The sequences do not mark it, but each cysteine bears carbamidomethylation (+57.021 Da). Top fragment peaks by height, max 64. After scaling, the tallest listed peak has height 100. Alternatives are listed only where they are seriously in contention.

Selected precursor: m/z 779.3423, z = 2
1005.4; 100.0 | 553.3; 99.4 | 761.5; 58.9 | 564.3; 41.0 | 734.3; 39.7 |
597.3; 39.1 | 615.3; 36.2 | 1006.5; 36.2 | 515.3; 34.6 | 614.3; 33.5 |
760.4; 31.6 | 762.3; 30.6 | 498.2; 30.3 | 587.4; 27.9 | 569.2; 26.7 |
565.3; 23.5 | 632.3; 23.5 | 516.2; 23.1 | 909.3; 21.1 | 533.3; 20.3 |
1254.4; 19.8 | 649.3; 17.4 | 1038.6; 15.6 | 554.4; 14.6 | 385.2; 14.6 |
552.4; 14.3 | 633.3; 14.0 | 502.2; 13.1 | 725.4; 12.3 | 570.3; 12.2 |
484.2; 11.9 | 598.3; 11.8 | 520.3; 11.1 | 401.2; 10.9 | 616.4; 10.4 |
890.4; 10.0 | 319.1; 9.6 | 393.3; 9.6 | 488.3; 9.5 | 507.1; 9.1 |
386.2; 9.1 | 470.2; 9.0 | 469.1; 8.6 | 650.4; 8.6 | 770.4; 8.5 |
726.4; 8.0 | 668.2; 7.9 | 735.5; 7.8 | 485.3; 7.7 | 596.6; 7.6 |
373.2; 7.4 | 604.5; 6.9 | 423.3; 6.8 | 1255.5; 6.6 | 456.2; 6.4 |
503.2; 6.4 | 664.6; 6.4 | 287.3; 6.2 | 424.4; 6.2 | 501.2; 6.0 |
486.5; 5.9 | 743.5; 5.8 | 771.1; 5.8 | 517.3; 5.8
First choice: FRSEELQDCMSR
Certainty: 0.99
Monoisotopic mass: 1556.6712 Da | Error: -0.7 ppm | Explained intensity: 36% | Backbone bonds with an ion: 6 of 11 | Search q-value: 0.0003 | Protein match: Acetyl-CoA carboxylase 2 (ACC2, B9FK36) | Protein positions: 2120-2131 | Neutral mass: 1556.670 Da | Stretches of unproven order: F1-R2, S3-E4, L6-Q7, M10-R12
Annotated peaks: 393.3 (y_3) | 553.3 (y_4) | 668.2 (y_5) | 909.3 (y_7) | 1038.6 (y_8) | 1254.4 (y_10) | 520.3 (b_4) | 649.3 (b_5) | 890.4 (b_7) | 1005.4 (b_8) | 287.3 (b_2-NH3) | 373.2 (b_3-H2O) | 502.2 (b_4-H2O) | 632.3 (b_5-NH3) | 770.4 (parent-H2O^2) | 554.4 (y_4+i) | 650.4 (b_5+i) | 1006.5 (b_8+i) | 1255.5 (y_10+i)

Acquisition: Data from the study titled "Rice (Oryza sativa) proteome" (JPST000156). Species of origin: Oryza sativa. The sample: material: undifferentiated cultured cells; extract: tryptic digest. Cleavage enzyme: trypsin. Tandem mass spectra were obtained on LTQ Orbitrap. Low-resolution MS/MS; allow 0.5 m/z on fragment masses.